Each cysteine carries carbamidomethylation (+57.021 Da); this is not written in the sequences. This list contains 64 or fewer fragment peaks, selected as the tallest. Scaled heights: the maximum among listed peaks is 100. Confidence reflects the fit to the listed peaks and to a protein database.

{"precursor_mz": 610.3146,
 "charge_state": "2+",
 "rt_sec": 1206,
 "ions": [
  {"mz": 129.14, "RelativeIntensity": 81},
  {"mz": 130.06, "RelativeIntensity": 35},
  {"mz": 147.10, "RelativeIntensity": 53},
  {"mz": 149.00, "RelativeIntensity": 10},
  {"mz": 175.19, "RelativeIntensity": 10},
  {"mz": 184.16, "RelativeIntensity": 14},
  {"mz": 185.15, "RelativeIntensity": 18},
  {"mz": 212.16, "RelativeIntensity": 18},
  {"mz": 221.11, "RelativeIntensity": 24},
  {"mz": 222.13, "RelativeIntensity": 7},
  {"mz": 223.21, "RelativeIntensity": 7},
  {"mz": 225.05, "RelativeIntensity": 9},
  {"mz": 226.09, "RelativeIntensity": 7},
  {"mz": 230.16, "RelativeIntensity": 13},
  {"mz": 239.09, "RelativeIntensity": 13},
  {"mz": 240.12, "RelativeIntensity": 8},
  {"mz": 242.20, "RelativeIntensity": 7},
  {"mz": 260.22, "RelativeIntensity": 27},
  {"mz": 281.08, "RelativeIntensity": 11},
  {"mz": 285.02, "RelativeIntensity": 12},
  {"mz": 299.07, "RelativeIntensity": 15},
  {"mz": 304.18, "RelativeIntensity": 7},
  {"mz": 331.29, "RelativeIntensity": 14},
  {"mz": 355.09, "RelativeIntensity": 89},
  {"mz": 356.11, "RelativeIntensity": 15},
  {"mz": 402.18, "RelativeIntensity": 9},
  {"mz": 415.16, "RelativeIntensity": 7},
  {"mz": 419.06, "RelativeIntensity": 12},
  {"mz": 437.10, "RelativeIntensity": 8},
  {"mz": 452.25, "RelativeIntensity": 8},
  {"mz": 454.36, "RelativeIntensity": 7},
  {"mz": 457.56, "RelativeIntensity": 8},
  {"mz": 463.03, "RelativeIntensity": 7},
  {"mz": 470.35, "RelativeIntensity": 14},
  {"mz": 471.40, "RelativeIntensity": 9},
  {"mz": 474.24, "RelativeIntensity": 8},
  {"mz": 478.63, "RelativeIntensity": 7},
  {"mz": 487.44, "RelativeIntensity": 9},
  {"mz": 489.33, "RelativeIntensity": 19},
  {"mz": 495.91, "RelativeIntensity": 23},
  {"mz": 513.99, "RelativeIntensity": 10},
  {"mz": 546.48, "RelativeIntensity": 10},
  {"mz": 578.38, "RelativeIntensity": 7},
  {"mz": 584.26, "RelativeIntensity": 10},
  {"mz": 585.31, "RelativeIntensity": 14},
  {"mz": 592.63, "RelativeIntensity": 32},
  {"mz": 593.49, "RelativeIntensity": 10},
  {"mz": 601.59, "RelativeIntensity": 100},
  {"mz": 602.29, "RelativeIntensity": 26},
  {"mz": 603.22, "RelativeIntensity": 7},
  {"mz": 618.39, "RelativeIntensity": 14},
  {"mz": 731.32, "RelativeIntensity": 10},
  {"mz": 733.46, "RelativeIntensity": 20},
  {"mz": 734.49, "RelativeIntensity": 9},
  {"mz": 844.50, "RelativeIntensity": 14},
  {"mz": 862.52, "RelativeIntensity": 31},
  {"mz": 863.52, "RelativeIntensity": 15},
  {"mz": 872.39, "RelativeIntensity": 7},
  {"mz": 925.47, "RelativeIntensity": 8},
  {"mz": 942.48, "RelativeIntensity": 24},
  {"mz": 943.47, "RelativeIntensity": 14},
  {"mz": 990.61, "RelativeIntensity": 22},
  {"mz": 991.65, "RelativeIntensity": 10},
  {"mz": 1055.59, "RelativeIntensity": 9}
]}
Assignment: QTKEDESAALK (confident)
Molecular formula: C50H86N14O21
Calculated monoisotopic mass: 1218.6092 Da
Error: +4.5 ppm
Share of listed intensity explained: 56%
Cleavages seen: 10 of 10
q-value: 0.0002
Source protein: Uncharacterized protein (Tb10.61.2220, Q388F3)
Residues: 359-369
Species: Trypanosoma brucei
Order not fixed by the main ion series: none
Fragment ions: 147.10 y(1) | 260.22 y(2) | 331.29 y(3) | 402.18 y(4) | 489.33 y(5) | 618.39 y(6) | 733.46 y(7) | 862.52 y(8) | 990.61 y(9) | 495.91 y(9)^2 | 546.48 y(10)^2 | 230.16 b(2) | 487.44 b(4) | 602.29 b(5) | 731.32 b(6) | 129.14 y(1)-H2O | 242.20 y(2)-H2O | 212.16 b(2)-H2O | 470.35 b(4)-NH3 | 584.26 b(5)-H2O | 585.31 b(5)-NH3 | 872.39 b(8)-NH3 | 942.48 b(9)-H2O | 1055.59 b(10)-H2O | 601.59 prec-H2O^2 | 603.22 b(5) iso1 | 734.49 y(7) iso1 | 863.52 y(8) iso1 | 991.65 y(9) iso1

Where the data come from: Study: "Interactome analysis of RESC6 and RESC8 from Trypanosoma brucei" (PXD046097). The sample comes from Trypanosoma brucei. Biotin labelling (100 µM, 20 min), mitochondrial isolation, streptavidin bead pulldown, SDS-aided on-bead precipitation and trypsin digestion; nano-LC on a 65 cm CSH C18 column, Orbitrap Fusion Lumos, DDA with HCD and ion trap MS2. The sample: strain: procyclic form 29-13; material: mitochondrial extract; extract: streptavidin pulldown of biotinylated proteins; genotype: RESC8-TurboID, RESC14 RNAi. For digestion, trypsin was used. The peptide ions were fragmented by HCD; the mass spectrometer was Orbitrap Fusion Lumos. Fragment masses are of low resolution, good to about 0.5 m/z.